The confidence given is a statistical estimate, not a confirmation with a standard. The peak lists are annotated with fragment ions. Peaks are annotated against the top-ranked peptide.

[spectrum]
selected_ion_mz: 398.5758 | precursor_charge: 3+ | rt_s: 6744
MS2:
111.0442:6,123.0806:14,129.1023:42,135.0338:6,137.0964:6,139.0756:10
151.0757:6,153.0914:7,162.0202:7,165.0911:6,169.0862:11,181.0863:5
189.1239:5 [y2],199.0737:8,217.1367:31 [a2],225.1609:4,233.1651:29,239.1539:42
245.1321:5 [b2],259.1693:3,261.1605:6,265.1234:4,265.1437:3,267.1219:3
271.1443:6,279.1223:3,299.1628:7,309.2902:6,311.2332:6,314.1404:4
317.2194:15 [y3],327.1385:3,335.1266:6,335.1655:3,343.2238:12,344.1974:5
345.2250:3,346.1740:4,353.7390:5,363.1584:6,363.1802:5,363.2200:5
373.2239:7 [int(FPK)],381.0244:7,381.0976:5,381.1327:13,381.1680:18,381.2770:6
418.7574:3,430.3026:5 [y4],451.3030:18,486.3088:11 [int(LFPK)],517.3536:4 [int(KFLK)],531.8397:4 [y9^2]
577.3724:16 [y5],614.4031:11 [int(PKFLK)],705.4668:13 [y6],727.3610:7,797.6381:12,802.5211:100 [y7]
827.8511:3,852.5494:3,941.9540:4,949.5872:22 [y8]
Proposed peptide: MLFPKFLKGL [0.99]
Modified residues: none
Chemical formula: C60H96N12O11S
Calculated mass: 1192.7042 Da
Precursor error: +1.1 ppm
Backbone bonds with an ion: 8 of 9
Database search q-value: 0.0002
From protein: RUS family member 1 (RUSF1, Q96GQ5)
Species: Homo sapiens
Residues the ladder does not order: G9-L10

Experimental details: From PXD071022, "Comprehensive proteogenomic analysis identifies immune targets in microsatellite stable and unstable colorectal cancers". The origin of the sample is Homo sapiens. Data were acquired on peptides that had not been treated with a protease. For these measurements the instrument was Orbitrap Ascend.